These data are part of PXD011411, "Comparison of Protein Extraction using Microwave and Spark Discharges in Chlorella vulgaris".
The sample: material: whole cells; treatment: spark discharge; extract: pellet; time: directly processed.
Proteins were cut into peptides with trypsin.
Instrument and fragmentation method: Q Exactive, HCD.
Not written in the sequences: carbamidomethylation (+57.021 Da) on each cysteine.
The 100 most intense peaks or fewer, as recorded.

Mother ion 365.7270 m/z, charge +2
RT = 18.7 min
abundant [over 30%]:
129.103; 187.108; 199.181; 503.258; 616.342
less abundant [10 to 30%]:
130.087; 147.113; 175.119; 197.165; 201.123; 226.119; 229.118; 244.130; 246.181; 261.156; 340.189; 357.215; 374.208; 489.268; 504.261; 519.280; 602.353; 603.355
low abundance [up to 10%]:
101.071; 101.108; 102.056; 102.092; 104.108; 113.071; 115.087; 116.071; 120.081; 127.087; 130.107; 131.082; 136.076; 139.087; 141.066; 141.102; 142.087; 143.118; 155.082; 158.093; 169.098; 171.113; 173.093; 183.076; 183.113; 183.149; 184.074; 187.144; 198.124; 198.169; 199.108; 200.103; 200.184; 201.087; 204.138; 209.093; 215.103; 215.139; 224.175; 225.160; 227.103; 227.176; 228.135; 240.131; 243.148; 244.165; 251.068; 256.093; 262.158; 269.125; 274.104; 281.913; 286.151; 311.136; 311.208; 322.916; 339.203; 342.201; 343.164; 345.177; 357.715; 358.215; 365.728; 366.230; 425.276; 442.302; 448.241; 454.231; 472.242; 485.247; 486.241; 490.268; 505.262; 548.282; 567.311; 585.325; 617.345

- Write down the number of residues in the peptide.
  Length: 7 residues.

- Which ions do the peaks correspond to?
  147.113 -> y1; 204.138 -> y2; 261.156 -> y3; 489.268 -> y5; 602.353 -> y6; 129.103 -> y1-18; 130.087 -> y1-17; 187.108 -> y2-17; 243.148 -> y3-18; 244.130 -> y3-17; 472.242 -> y5-17; 585.325 -> y6-17; 224.175 -> b2-18; 225.160 -> b2-17; 567.311 -> b6-17; 101.108 -> a1; 357.215 -> parent-17(2+); 365.728 -> parent(2+); 342.201 -> LID internal; 343.164 -> IDGG internal; 130.107 -> y1-18 iso1; 262.158 -> y3 iso1; 357.715 -> parent-17(2+) iso1; 358.215 -> parent-17(2+) iso2; 366.230 -> parent(2+) iso1; 490.268 -> y5 iso1; 603.355 -> y6 iso1

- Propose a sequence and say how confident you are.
  KLIDGGK (prob. 90%)

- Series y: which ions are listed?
  y1, y2, y3, y5 and y6.